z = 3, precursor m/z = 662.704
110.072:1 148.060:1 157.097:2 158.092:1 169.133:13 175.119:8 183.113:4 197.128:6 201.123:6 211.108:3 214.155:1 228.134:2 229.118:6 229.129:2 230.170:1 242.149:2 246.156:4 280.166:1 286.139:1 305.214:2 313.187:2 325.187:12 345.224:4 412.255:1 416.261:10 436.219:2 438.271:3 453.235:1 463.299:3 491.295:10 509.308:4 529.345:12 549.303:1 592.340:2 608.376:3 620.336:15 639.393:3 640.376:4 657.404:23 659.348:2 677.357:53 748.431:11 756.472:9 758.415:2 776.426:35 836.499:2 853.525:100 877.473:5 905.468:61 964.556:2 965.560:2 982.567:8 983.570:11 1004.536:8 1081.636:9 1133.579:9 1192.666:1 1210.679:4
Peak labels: 175.119 (y1); 246.156 (y2); 345.224 (y3); 416.261 (y4); 529.345 (y5); 657.404 (y6); 756.472 (y7); 853.525 (y8); 982.567 (y9); 1081.636 (y10); 1210.679 (y11); 491.295 (b1); 620.336 (b2); 677.357 (b3); 776.426 (b4); 905.468 (b5); 1004.536 (b6); 1133.579 (b7); 158.092 (y1-NH3); 229.129 (y2-NH3); 640.376 (y6-NH3); 836.499 (y8-NH3); 964.556 (y9-H2O); 1192.666 (y11-H2O); 659.348 (b3-H2O); 758.415 (b4-H2O); 463.299 (a1); 592.340 (a2); 748.431 (a4); 877.473 (a5); 157.097 (GV internal); 169.133 (PV-CO internal); 197.128 (PV internal); 201.123 (VE-CO internal); 211.108 (VE-H2O internal); 214.155 (QL-CO internal); 228.134 (VQ internal); 229.118 (VE internal); 242.149 (QL internal); 286.139 (EGV internal); 313.187 (QLA internal); 325.187 (PVQ internal); 412.255 (VQLA internal); 438.271 (PVQL internal); 509.308 (PVQLA internal); 608.376 (PVQLAV internal); 305.214 (whole tag)
Interpretation: [TMTpro]-WEGVEVEPVQLAVAR - 99%
Modified residues: a TMTpro tag on the N-terminus | Elemental formula: C84[13C]7H145N21[15N]2O26 | Calculated mass: 1985.0907 Da | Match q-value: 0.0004 | Residues the ladder does not order: none

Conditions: The sample material stems from Python bivittatus. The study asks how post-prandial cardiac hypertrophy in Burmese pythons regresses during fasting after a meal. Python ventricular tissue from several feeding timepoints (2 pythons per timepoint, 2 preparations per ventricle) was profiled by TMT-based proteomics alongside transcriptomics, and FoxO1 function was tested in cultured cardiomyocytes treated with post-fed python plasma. Recorded for this sample: material: heart ventricle tissue; mixed: pooled feeding timepoints (TMT multiplex). The proteins underwent trypsin digestion. Spectra were acquired on Q Exactive HF-X. Processing: isotope clusters collapsed and converted to charge 1; other peaks left as measured.